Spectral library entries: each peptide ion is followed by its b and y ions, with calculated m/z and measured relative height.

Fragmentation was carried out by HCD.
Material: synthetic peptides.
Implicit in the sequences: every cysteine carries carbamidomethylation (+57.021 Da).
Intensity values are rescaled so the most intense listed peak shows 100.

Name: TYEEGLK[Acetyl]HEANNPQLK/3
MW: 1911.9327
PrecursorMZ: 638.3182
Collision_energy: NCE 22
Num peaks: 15
265.118 19 b2
394.161 5 b3
485.308 2 y4
523.203 3 b4
525.770 3 y9^2
600.780 2 b10^2
610.823 4 y10^2
667.365 2 y11^2
695.875 16 y12^2
713.394 2 y6
714.823 1 b12^2
760.397 23 y13^2
784.431 1 y7
824.918 100 y14^2
906.450 6 y15^2

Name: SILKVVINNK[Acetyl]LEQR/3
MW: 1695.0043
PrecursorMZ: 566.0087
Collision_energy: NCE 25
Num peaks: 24
175.119 10 y1
201.123 18 b2
273.156 3 y4^2
303.178 23 y2
314.207 2 b3
358.208 8 y5^2
415.230 12 y6^2
432.220 59 y3
472.251 15 y7^2
491.308 2 b9^2
528.793 8 y8^2
541.371 10 b5
545.304 100 y4
576.361 65 b10^2
640.439 33 b6
691.909 10 y11^2
715.410 21 y5
748.451 74 y12^2
753.523 25 b7
829.453 18 y6
867.566 7 b8
943.496 10 y7
981.609 13 b9
1151.715 7 b10

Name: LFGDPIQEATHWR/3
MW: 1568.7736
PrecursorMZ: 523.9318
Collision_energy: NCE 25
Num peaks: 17
175.119 1 y1
261.160 15 b2
318.181 2 b3
361.198 3 y2
433.208 4 b4
464.225 2 y7^2
498.257 2 y3
530.261 2 b5
569.294 50 y9^2
599.305 3 y4
626.807 6 y10^2
643.345 1 b6
655.318 100 y11^2
670.342 4 y5
728.852 41 y12^2
799.385 6 y6
927.443 8 y7

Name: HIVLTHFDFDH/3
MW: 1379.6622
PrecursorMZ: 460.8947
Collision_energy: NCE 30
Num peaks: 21
156.077 100 y1
251.150 74 b2
271.104 28 y2
350.219 24 b3
351.208 26 b6^2
409.167 39 y6^2
418.172 25 y3
459.691 29 y7^2
463.303 18 b4
482.256 18 b8^2
516.233 11 y8^2
533.199 33 y4
564.350 25 b5
565.767 35 y9^2
613.304 18 b10^2
622.309 12 y10^2
680.267 68 y5
701.409 6 b6
817.326 16 y6
918.374 13 y7
1031.458 9 y8

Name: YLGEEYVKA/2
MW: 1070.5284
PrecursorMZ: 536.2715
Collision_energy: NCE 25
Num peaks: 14
218.150 10 y2
277.155 28 b2
317.218 2 y3
334.176 2 b3
454.740 2 y8^2
463.219 1 b4
480.282 3 y4
592.261 1 b5
609.324 5 y5
738.367 3 y6
755.325 1 b6
795.388 100 y7
854.393 3 b7
908.472 13 y8

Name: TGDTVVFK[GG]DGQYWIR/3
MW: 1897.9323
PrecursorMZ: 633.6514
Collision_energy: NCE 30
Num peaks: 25
159.076 42 b2
175.119 32 y1
274.103 55 b3
288.203 24 y2
319.176 2 y4^2
375.151 31 b4
411.716 1 y6^2
474.219 19 b5
474.282 42 y3
573.288 10 b6
590.299 48 y8^2
637.346 57 y4
663.833 86 y9^2
713.367 35 y10^2
720.356 3 b7
762.902 10 y11^2
765.404 14 y5
813.425 7 y12^2
822.426 61 y6
870.939 6 y13^2
899.450 5 y14^2
937.453 100 y7
1179.591 29 y8
1326.659 24 y9
1425.727 6 y10

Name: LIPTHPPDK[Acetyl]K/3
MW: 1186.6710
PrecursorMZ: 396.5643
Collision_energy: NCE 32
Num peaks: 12
147.113 5 y1
227.175 8 b2
313.679 14 y5^2
317.218 28 y2
382.208 16 y6^2
432.245 4 y3
432.732 4 y7^2
481.259 10 y8^2
529.298 20 y4
626.351 100 y5
763.410 5 y6
864.457 2 y7

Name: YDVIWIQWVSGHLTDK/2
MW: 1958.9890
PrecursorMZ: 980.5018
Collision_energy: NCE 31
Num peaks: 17
147.113 14 y1
262.140 11 y2
279.098 68 b2
363.187 14 y3
378.166 100 b3
476.271 11 y4
491.250 25 b4
613.330 11 y5
670.352 29 y6
677.329 21 b5
757.384 61 y7
790.413 11 b6
856.452 39 y8
1042.532 57 y9
1170.590 46 y10
1283.674 57 y11
1469.754 68 y12

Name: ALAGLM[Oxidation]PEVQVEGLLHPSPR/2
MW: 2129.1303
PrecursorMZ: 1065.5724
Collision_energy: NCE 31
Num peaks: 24
175.119 6 y1
185.128 6 b2
256.166 3 b3
272.172 7 y2
313.187 17 b4
359.204 5 y3
426.271 19 b5
456.257 78 y4
573.307 12 b6
593.315 32 y5
706.399 8 y6
779.423 19 y14^2
819.484 4 y7
852.941 5 y15^2
876.505 19 y8
1005.548 20 y9
1104.616 16 y10
1125.597 3 b11
1232.675 26 y11
1331.743 12 y12
1460.786 5 y13
1557.838 100 y14
1674.888 4 b16
1704.874 6 y15

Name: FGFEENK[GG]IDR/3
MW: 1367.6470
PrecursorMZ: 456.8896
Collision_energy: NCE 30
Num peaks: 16
175.119 54 y1
205.097 55 b2
290.146 69 y2
323.188 9 y4^2
352.166 4 b3
380.209 5 y5^2
403.230 100 y3
481.208 4 b4
509.252 8 y7^2
582.786 22 y8^2
611.297 16 y9^2
645.368 33 y4
724.294 3 b6
759.411 30 y5
888.453 42 y6
1017.496 28 y7

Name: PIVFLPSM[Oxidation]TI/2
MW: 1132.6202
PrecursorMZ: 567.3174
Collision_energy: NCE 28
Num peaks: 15
132.102 24 y1
211.144 69 b2
233.150 67 y2
310.213 53 b3
380.185 7 y3
457.281 69 b4
467.217 5 y4
564.270 100 y5
570.365 77 b5
667.418 7 b6
677.354 8 y6
754.450 12 b7
824.422 2 y7
901.485 22 b8
1002.533 16 b9

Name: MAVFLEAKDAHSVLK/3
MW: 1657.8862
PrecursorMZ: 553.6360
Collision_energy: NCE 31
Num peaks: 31
147.113 47 y1
203.085 73 b2
260.197 23 y2
302.153 20 b3
327.700 4 y6^2
359.265 18 y3
445.744 15 b8^2
446.297 43 y4
484.780 14 y9^2
503.257 7 b9^2
538.776 8 b10^2
549.301 23 y10^2
562.306 9 b5
583.356 100 y5
605.843 46 y11^2
607.305 4 b11^2
654.393 61 y6
679.377 100 y12^2
691.348 11 b6
700.356 9 b13^2
728.912 89 y13^2
756.898 3 b14^2
762.385 30 b7
764.430 86 y14^2
769.420 79 y7
890.480 15 b8
897.515 19 y8
968.552 20 y9
1005.507 7 b9
1097.595 23 y10
1210.679 8 y11

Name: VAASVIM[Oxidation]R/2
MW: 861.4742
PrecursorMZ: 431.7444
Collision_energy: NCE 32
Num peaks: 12
171.113 100 b2
175.119 31 y1
242.150 8 b3
267.657 2 y4^2
311.173 10 y5^2
322.154 7 y2
329.182 5 b4
435.238 37 y3
534.307 19 y4
621.339 46 y5
692.376 81 y6
763.413 46 y7